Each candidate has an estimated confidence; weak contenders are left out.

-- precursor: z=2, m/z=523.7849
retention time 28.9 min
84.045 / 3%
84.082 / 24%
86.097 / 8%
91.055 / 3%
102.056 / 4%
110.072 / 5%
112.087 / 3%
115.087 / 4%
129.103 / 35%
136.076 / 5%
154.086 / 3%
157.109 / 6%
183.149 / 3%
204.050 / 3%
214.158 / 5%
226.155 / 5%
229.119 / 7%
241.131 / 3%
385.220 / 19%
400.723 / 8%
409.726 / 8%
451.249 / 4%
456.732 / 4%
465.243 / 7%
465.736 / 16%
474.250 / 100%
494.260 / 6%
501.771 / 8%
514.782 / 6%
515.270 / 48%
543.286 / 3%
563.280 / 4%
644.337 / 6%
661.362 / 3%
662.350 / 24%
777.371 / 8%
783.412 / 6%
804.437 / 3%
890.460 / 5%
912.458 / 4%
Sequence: RIDGTTREV
Posterior probability: 99%
Other contenders: none found
Calculated monoisotopic mass: 1045.5516 Da
Bond coverage: 7 of 8
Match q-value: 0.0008
Source protein: Actin-binding protein WASF3 (WASF3, Q9UPY6)
Protein's organism: Homo sapiens
Order taken from the database: G4-T5
Fragment matches: y6 at 662.350, y7 at 777.371, y8 at 890.460, b3 at 385.220, b5 at 543.286, b6 at 644.337, b7 2+ at 400.723, b8 2+ at 465.243, y2-H2O at 229.119, b7-NH3 at 783.412, b8-NH3 at 912.458, b8-NH3 2+ at 456.732, parent-H2O 2+ at 514.782, parent-NH3 2+ at 515.270, imm. E-H2O at 84.045, imm. L/I at 86.097, imm. E at 102.056, imm. R-NH3 at 112.087

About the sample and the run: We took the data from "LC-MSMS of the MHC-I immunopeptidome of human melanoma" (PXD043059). The material is from Homo sapiens. The analysis was done without digesting the sample with a protease. The data come from orbitrap.